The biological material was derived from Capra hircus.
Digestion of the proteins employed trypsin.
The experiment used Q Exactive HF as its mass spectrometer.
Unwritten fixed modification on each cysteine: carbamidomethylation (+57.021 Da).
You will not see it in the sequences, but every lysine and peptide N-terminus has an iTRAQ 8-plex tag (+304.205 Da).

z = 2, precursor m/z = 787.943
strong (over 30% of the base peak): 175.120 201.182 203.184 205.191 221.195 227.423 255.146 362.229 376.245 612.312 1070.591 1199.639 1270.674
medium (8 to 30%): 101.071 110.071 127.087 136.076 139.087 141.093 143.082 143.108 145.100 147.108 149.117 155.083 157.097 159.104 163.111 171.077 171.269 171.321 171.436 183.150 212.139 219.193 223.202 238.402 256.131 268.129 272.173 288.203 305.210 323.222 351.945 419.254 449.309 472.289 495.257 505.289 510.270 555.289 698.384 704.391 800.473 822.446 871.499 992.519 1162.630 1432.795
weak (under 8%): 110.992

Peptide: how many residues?
12 amino acid residues.

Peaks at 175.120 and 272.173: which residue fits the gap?
A difference of 97.053 is observed; it matches proline (P), residue mass 97.053.

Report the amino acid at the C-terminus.
R (arginine).

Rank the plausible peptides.
1. AEAQASQISLPR (confidence 99%)

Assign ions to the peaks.
175.120 (y1), 272.173 (y2), 472.289 (y4), 800.473 (y7), 871.499 (y8), 1070.591 (y10), 1199.639 (y11), 376.245 (b1), 505.289 (b2), 704.391 (b4), 255.146 (y2-17), 101.071 (imm(Q))

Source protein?
COMM domain-containing protein (A0A8C2RQF7), residues 111 to 122 (other genes whose proteins hold it: 7).

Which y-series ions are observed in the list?
y1, y2, y4, y7, y8, y10 and y11.

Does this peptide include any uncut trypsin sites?
Zero.